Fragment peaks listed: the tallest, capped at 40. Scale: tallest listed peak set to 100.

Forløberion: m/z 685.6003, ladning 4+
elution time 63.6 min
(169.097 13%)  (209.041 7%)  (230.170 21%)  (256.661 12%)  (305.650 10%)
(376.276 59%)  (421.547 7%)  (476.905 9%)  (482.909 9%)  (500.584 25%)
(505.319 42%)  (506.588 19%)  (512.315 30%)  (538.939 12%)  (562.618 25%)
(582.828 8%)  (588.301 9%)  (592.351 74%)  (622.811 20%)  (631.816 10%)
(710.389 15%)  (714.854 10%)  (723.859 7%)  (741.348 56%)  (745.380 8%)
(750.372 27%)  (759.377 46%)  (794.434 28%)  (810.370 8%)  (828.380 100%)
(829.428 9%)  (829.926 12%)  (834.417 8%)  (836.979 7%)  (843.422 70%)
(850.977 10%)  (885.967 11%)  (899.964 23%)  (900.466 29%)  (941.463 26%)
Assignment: (+229.16)-RGSPAFLHSPSC(+47.98)PAIISC(+45.99)SEK(+229.16)
Confidence: very low
Measured neutral mass: 2738.372 Da
What each peak is: 169.097 = int. PA, 230.170 = whole tag, 256.661 = b(3)-H2O++, 376.276 = y(1)+, 505.319 = y(2)+, 506.588 = b(12)+++, 512.315 = b(3)-H2O+, 538.939 = b(13)+++, 562.618 = b(14)+++, 582.828 = b(9)-H2O++, 592.351 = y(3)+, 741.348 = y(4)+, 750.372 = b(12)-H2O++, 759.377 = b(12)++, 810.370 = y(5)-H2O+, 828.380 = y(5)+, 834.417 = b(14)-H2O++, 843.422 = b(14)++, 899.964 = b(15)++, 900.466 = b(15)++ isotope, 941.463 = y(6)+

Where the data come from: The sample was prepared from Mus musculus. Sample conditions: strain: C57BL/6J; material: quadriceps muscle; extract: TiO2 phosphopeptide enrichment (acetyl-lysine flow-through); sex: male; mixed groups: young, aged, aged + Corylin, pooled reference. Proteins were subjected to digestion with trypsin. Data acquired on Orbitrap Fusion Lumos.